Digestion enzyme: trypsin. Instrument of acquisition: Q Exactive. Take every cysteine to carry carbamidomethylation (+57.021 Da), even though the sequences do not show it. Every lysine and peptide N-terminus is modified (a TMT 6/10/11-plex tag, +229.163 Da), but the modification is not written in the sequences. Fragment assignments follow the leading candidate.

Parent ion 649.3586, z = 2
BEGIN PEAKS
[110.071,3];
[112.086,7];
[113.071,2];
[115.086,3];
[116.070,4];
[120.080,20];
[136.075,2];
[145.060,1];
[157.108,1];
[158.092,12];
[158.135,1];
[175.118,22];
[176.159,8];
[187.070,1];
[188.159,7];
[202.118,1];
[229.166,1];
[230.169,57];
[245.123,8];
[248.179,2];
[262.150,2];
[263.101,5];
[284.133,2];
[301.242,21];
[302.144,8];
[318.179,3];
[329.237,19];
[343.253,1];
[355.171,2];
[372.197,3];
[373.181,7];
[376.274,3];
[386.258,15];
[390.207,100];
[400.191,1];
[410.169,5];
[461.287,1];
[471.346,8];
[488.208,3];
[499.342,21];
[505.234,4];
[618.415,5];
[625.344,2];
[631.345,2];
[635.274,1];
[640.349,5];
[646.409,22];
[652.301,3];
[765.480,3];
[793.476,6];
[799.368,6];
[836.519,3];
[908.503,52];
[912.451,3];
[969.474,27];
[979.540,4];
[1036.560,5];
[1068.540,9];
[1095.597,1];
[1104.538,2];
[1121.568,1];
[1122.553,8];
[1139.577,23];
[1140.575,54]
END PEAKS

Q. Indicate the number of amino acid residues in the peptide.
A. Residues: 10.

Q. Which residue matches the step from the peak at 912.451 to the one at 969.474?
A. Spacing 57.023 -> glycine (G), residue mass 57.021.

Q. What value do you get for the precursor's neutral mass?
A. Taking the proton mass 1.00728 off the m/z and then multiplying by 2 gives 1296.703 Da.

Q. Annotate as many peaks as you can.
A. 112.086 = imm(R-NH3), 120.080 = imm(F), 145.060 = internal GS, 157.108 = y1-H2O, 158.092 = y1-NH3, 175.118 = y1, 187.070 = internal DA, 230.169 = tag ion, 245.123 = y2-NH3, 262.150 = y2, 263.101 = internal FD, 301.242 = a1, 302.144 = y3-NH3, 318.179 = internal GLF, 329.237 = b1, 372.197 = y4-H2O, 373.181 = y4-NH3, 386.258 = b2, 390.207 = y4, 400.191 = y7 2+, 410.169 = internal FFD, 471.346 = a3, 488.208 = y5-NH3, 499.342 = b3, 505.234 = y5, 618.415 = a4, 635.274 = y6-NH3, 640.349 = precursor-H2O 2+, 646.409 = b4, 652.301 = y6, 765.480 = a5, 793.476 = b5, 799.368 = y7, 908.503 = b6, 912.451 = y8, 969.474 = y9, 979.540 = b7, 1036.560 = b8

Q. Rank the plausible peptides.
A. VGLFFDAGSR (almost certain)

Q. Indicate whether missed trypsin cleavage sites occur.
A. It has none.

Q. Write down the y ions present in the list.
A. y1, y2, y4, y5, y6, y7, y8 and y9.